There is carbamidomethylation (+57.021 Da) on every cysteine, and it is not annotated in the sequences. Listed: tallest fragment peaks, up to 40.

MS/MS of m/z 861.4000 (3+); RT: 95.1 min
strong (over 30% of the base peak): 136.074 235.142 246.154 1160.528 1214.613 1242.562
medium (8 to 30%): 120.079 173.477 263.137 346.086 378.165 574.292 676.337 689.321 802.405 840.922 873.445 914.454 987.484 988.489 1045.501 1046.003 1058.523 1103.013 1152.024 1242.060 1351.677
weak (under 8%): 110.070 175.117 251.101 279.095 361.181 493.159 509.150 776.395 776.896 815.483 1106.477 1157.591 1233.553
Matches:
1. VYDDDFFESLHGVANALDNVDAR [99%]
Modifications: none
Calculated monoisotopic mass: 2581.1721 Da
Error: +2.3 ppm
Bond coverage: 19 of 22
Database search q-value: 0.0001
Observed mass: 2581.178 Da
Residues whose order the peaks leave open: D5-F6, S9-L10, N19-V20
Interpreted peaks: 175.117 (y1), 246.154 (y2), 361.181 (y3), 574.292 (y5), 689.321 (y6), 802.405 (y7), 873.445 (y8), 987.484 (y9), 1058.523 (y10), 1157.591 (y11), 1214.613 (y12), 1351.677 (y13), 676.337 (y13^2), 776.395 (y15^2), 840.922 (y16^2), 914.454 (y17^2), 1045.501 (y19^2), 1103.013 (y20^2), 1160.528 (y21^2), 1242.060 (y22^2), 263.137 (b2), 378.165 (b3), 1152.024 (y21-NH3^2), 1233.553 (y22-NH3^2), 235.142 (a2), 251.101 (internal-YD-CO), 279.095 (internal-YD), 346.086 (internal-DDD), 493.159 (internal-DDDF), 509.150 (internal-YDDD), 110.070 (Imm-H), 120.079 (Imm-F), 136.074 (Imm-Y), 776.896 (y15^2+i), 1046.003 (y19^2+i), 1242.562 (y22^2+i)

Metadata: Derived from Labeo rohita. Sample conditions: material: intestine tissue; treatment: vehicle (PBS injection); time: 48 hours post infection. The digesting enzyme was trypsin. The instrument was Orbitrap Fusion, and the fragmentation method was HCD.